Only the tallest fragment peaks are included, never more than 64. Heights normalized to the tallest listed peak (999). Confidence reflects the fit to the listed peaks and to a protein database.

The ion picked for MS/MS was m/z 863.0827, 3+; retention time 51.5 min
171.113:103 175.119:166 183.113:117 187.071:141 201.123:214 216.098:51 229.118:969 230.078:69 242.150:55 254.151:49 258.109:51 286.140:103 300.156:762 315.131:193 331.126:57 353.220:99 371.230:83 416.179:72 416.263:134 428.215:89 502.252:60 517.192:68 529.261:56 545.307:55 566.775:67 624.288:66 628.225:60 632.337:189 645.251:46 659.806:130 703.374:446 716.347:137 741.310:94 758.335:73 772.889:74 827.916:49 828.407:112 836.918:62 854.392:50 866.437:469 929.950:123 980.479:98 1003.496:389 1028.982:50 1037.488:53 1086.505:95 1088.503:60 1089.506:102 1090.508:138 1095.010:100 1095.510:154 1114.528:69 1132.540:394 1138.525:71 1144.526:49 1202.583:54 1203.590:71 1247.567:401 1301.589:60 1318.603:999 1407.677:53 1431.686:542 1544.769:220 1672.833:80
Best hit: no peptide assigned
Precursor neutral mass: 2586.226 Da

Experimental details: Enzyme used for proteolysis: trypsin. These spectra were measured on Orbitrap Fusion Lumos.